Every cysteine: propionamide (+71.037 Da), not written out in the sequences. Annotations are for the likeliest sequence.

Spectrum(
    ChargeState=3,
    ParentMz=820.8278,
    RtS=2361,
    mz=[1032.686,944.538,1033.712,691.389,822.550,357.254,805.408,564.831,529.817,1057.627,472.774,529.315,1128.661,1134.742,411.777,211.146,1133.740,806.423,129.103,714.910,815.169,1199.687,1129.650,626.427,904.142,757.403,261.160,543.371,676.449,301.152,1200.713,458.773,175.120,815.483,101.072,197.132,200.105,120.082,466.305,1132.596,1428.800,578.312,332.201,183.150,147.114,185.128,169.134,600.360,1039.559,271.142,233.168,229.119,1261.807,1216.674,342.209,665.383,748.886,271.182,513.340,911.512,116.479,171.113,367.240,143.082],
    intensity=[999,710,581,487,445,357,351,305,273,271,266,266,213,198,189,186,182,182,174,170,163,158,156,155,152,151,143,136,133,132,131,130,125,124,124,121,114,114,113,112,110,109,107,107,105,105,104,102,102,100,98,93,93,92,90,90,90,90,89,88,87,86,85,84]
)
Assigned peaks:
147.114  y1 +K
357.254  y3 +PI
513.340  y5 +GV
626.427  y6 +I
822.550  y8 +PV
411.777  y8++
1032.686  y10 +PL
1133.740  y11 +T
1261.807  y12 +Q
143.082  b2 +AA
200.105  b3 +G
578.312  b7
691.389  b8 +L
944.538  b11 +PGV
472.774  b11++
1057.627  b12 +I
529.315  b12++
1128.661  b13 +A
564.831  b13++
1199.687  b14 +A
600.360  b14++
1428.800  b16 +QT
714.910  b16++
129.103  y1-H2O
815.169  prec-NH3+++
169.134  internal PV-CO
171.113  internal VA
183.150  internal LP-CO
185.128  internal IA
197.132  internal PV
211.146  internal LP
271.142  internal AAQ
301.152  internal AQT
367.240  internal LPGV
466.305  internal PVIGV
101.072  immonium Q
529.817  b12++ M+1
1134.742  y11 M+1
Possible identities:
- AAGVAAHLPGVIAAQTPLPVIGVPIK - 0.90
PTMs: none | Chemical formula: C115H194N30O29 | Theoretical neutral mass: 2459.4628 Da | Backbone bonds with an ion: 15 of 25

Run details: Species: Desulfofundulus sp. TPOSR. The study asks which enzymes a newly isolated thermophilic sulfate reducer uses to oxidise methanol, since its methyl transferase operon is incomplete. Cells were grown with sulfate and methanol, ethanol or lactate as electron donor, in medium with or without cobalt and vitamin B12, and whole-cell proteomes were compared by label-free quantification. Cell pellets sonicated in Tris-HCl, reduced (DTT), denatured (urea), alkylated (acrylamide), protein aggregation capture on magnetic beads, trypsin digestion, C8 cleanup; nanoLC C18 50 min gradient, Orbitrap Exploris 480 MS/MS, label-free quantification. Recorded for this sample: strain: TPOSR (DSM 110707); genome: GCF_011393055.1; material: cells; treatment: lactate (20 mM) as electron donor; time: mid-exponential phase. For digestion, trypsin was used. Mass spectrometer Orbitrap Exploris 480, fragmentation HCD.